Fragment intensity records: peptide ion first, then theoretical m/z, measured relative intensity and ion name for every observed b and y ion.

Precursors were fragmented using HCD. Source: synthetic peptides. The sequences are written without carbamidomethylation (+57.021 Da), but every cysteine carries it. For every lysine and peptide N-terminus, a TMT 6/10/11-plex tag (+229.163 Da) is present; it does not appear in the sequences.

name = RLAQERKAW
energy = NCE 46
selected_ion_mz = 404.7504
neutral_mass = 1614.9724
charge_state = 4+
ProductMz | norm. int. | ion
----- | ----- | -----
193.639 | 100 | b1++
205.097 | 72 | y1+
250.181 | 9 | b2++
276.134 | 18 | y2+
285.700 | 44 | b3++
328.536 | 14 | b6+++
349.729 | 77 | b4++
386.271 | 50 | b1+
395.250 | 31 | y4++
414.250 | 78 | b5++
459.772 | 12 | y5++
492.301 | 84 | b6++
499.355 | 7 | b2+
523.801 | 15 | y6++
559.319 | 23 | y7++
570.393 | 56 | b3+
615.861 | 10 | y8++
633.392 | 24 | y3+
698.451 | 15 | b4+
827.494 | 45 | b5+
983.595 | 34 | b6+
$$$$

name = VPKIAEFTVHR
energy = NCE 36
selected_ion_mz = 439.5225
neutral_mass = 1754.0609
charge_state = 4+
ProductMz | norm. int. | ion
----- | ----- | -----
156.593 | 3 | y2++
175.119 | 25 | y1+
206.127 | 3 | y3++
256.651 | 3 | y4++
312.178 | 24 | y2+
329.239 | 24 | b1+
330.185 | 2 | y5++
392.278 | 100 | b3++
411.246 | 26 | y3+
448.820 | 45 | b4++
484.339 | 41 | b5++
512.294 | 33 | y4+
548.860 | 60 | b6++
622.394 | 9 | b7++
659.362 | 17 | y5+
672.918 | 3 | b8++
788.405 | 9 | y6+
859.442 | 5 | y7+
$$$$

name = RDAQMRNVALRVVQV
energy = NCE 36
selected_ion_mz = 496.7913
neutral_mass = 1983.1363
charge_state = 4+
ProductMz | norm. int. | ion
----- | ----- | -----
118.086 | 67 | y1+
193.639 | 27 | b1++
246.145 | 7 | y2+
251.153 | 100 | b2++
329.850 | 73 | b6+++
350.701 | 13 | b4++
367.864 | 47 | b7+++
386.271 | 7 | b1+
400.887 | 13 | b8+++
416.221 | 20 | b5++
424.566 | 33 | b9+++
462.261 | 20 | b10+++
494.271 | 27 | b6++
501.298 | 13 | b2+
514.295 | 47 | b11+++
547.317 | 40 | b12+++
580.340 | 80 | b13+++
623.026 | 73 | b14+++
636.346 | 13 | b9++
692.888 | 20 | b10++
713.467 | 13 | y6+
742.430 | 53 | y13++
784.504 | 20 | y7+
883.572 | 13 | y8+
997.615 | 13 | y9+
$$$$

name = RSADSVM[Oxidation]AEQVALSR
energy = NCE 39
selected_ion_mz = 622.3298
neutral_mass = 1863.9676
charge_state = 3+
ProductMz | norm. int. | ion
----- | ----- | -----
175.119 | 14 | y1+
193.639 | 2 | b1++
237.155 | 2 | b2++
262.151 | 8 | y2+
272.674 | 2 | b3++
330.187 | 100 | b4++
373.703 | 28 | b5++
375.235 | 8 | y3+
386.271 | 1 | b1+
423.238 | 20 | b6++
446.272 | 28 | y4+
496.755 | 22 | b7++
532.274 | 5 | b8++
545.341 | 18 | y5+
596.795 | 8 | b9++
659.367 | 6 | b4+
660.824 | 8 | b10++
661.324 | 4 | y12++
673.399 | 16 | y6+
710.359 | 2 | b11++
745.877 | 2 | b12++
746.399 | 5 | b5+
802.442 | 10 | y7+
845.468 | 4 | b6+
873.479 | 11 | y8+
1020.514 | 1 | y9+
$$$$

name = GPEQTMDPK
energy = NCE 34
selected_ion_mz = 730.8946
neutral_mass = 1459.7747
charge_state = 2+
ProductMz | norm. int. | ion
----- | ----- | -----
287.192 | 6 | b1+
376.276 | 4 | y1+
473.328 | 100 | y2+
513.287 | 6 | b3+
588.355 | 2 | y3+
641.346 | 3 | b4+
719.396 | 1 | y4+
742.393 | 3 | b5+
820.444 | 1 | y5+
873.434 | 2 | b6+
948.502 | 1 | y6+
988.461 | 48 | b7+
1174.598 | 1 | y8+
$$$$

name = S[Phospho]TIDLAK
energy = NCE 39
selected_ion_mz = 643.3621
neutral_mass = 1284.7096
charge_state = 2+
ProductMz | norm. int. | ion
----- | ----- | -----
376.276 | 100 | y1+
397.169 | 24 | b1+
447.313 | 63 | y2+
498.216 | 1 | b2+
560.397 | 99 | y3+
675.424 | 43 | y4+
726.327 | 11 | b4+
788.508 | 13 | y5+
839.411 | 3 | b5+
889.556 | 15 | y6+
$$$$

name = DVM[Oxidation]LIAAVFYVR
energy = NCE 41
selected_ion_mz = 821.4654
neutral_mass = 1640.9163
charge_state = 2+
ProductMz | norm. int. | ion
----- | ----- | -----
175.119 | 58 | y1+
274.187 | 7 | y2+
345.197 | 100 | b1+
437.251 | 6 | y3+
444.266 | 25 | b2+
584.319 | 8 | y4+
591.301 | 9 | b3+
683.388 | 4 | y5+
704.385 | 15 | b4+
754.425 | 23 | y6+
817.469 | 5 | b5+
825.462 | 24 | y7+
888.506 | 7 | b6+
938.546 | 17 | y8+
959.543 | 9 | b7+
1051.630 | 16 | y9+
1058.612 | 4 | b8+
$$$$

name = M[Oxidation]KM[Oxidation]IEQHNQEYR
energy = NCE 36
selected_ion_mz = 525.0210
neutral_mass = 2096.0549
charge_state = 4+
ProductMz | norm. int. | ion
----- | ----- | -----
175.119 | 20 | y1+
338.182 | 62 | y2+
355.167 | 2 | y5++
367.735 | 9 | b2++
377.206 | 1 | b1+
423.696 | 28 | y6++
441.253 | 9 | b3++
463.586 | 3 | b7+++
467.225 | 22 | y3+
487.726 | 7 | y7++
544.286 | 4 | b9+++
574.293 | 5 | y11+++
587.301 | 3 | b10+++
595.283 | 43 | y4+
626.346 | 30 | b6++
694.875 | 3 | b7++
709.326 | 100 | y5+
846.385 | 22 | y6+
974.444 | 7 | y7+
1103.486 | 3 | y8+
$$$$

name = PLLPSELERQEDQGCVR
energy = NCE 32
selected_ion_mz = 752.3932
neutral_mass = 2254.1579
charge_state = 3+
ProductMz | norm. int. | ion
----- | ----- | -----
175.119 | 52 | y1+
274.187 | 7 | y2+
327.223 | 4 | b1+
434.218 | 4 | y3+
440.307 | 73 | b2+
491.239 | 11 | y4+
553.391 | 83 | b3+
574.267 | 13 | y9++
619.298 | 100 | y5+
632.877 | 7 | b9++
638.789 | 1 | y10++
695.331 | 16 | y11++
734.325 | 17 | y6+
737.476 | 9 | b5+
759.852 | 2 | y12++
761.427 | 5 | b11++
818.941 | 31 | b12++
851.894 | 21 | y14++
863.368 | 14 | y7+
866.518 | 28 | b6+
882.970 | 5 | b13++
908.436 | 6 | y15++
911.481 | 5 | b14++
964.978 | 4 | y16++
979.603 | 6 | b7+
991.426 | 17 | y8+
1041.030 | 9 | b16++
1108.645 | 7 | b8+
1702.781 | 2 | y14+
$$$$

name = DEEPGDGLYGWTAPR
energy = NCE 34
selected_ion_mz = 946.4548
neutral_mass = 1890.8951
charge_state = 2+
ProductMz | norm. int. | ion
----- | ----- | -----
175.119 | 7 | y1+
272.172 | 16 | y2+
343.209 | 11 | y3+
345.197 | 42 | b1+
444.257 | 7 | y4+
474.240 | 47 | b2+
603.282 | 98 | b3+
630.336 | 4 | y5+
645.317 | 3 | y12++
687.357 | 11 | y6+
700.335 | 4 | b4+
757.357 | 5 | b5+
850.421 | 9 | y7+
872.383 | 84 | b6+
929.405 | 13 | b7+
963.505 | 3 | y8+
1020.526 | 100 | y9+
1042.489 | 18 | b8+
1135.553 | 4 | y10+
1192.575 | 4 | y11+
1205.552 | 9 | b9+
1262.574 | 12 | b10+
1289.627 | 67 | y12+
1418.670 | 14 | y13+
1448.653 | 3 | b11+
1547.713 | 11 | y14+
1549.701 | 2 | b12+
1620.738 | 3 | b13+
1717.791 | 1 | b14+
$$$$